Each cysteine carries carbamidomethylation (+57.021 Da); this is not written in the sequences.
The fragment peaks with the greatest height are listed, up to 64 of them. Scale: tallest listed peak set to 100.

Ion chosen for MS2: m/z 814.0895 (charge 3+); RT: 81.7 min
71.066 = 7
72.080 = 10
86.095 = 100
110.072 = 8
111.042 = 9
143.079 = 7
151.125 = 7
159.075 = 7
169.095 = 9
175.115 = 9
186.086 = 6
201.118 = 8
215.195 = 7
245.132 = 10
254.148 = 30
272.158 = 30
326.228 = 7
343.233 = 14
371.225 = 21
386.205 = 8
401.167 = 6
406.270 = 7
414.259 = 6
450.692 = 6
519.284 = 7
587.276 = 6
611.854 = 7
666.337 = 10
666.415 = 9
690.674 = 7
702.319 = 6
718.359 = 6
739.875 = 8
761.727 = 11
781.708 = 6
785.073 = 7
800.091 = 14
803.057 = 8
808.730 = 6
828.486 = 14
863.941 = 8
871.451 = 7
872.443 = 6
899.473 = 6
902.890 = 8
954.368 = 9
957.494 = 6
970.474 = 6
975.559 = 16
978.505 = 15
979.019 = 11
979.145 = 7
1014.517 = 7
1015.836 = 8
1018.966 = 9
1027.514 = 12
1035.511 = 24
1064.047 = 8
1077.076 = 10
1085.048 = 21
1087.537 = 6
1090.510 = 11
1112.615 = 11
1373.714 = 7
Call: ASLVNDVDDVEK[Carbamyl]HFPGTLTAIR
Conf.: 35%
Next best: something else, probability 65%
Measured neutral mass: 2439.247 Da
Identified fragments:
71.066 = 7 <none>
72.080 = 10 <imm V>
86.095 = 100 <imm L/I>
110.072 = 8 <imm H>
111.042 = 9 <none>
143.079 = 7 <none>
151.125 = 7 <none>
159.075 = 7 <b2>
169.095 = 9 <none>
175.115 = 9 <y1>
186.086 = 6 <none>
201.118 = 8 <none>
215.195 = 7 <none>
245.132 = 10 <none>
254.148 = 30 <b3-H2O>
272.158 = 30 <b3>
326.228 = 7 <none>
343.233 = 14 <a4>
371.225 = 21 <b4>
386.205 = 8 <none>
401.167 = 6 <none>
406.270 = 7 <none>
414.259 = 6 <none>
450.692 = 6 <none>
519.284 = 7 <none>
587.276 = 6 <none>
611.854 = 7 <none>
666.337 = 10 <none>
666.415 = 9 <none>
690.674 = 7 <none>
702.319 = 6 <none>
718.359 = 6 <none>
739.875 = 8 <none>
761.727 = 11 <none>
781.708 = 6 <none>
785.073 = 7 <none>
800.091 = 14 <none>
803.057 = 8 <none>
808.730 = 6 <none>
828.486 = 14 <y8>
863.941 = 8 <none>
871.451 = 7 <y15++>
872.443 = 6 <none>
899.473 = 6 <none>
902.890 = 8 <none>
954.368 = 9 <none>
957.494 = 6 <none>
970.474 = 6 <none>
975.559 = 16 <y9>
978.505 = 15 <y17++>
979.019 = 11 <none>
979.145 = 7 <none>
1014.517 = 7 <none>
1015.836 = 8 <none>
1018.966 = 9 <none>
1027.514 = 12 <none>
1035.511 = 24 <y18++>
1064.047 = 8 <none>
1077.076 = 10 <none>
1085.048 = 21 <y19++>
1087.537 = 6 <none>
1090.510 = 11 <none>
1112.615 = 11 <y10>
1373.714 = 7 <none>

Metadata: The biological material was derived from Morus alba. The peptides come from proteins digested with trypsin. Fragment spectra were generated by CID and measured on 6550 iFunnel Q-TOF LC/MS.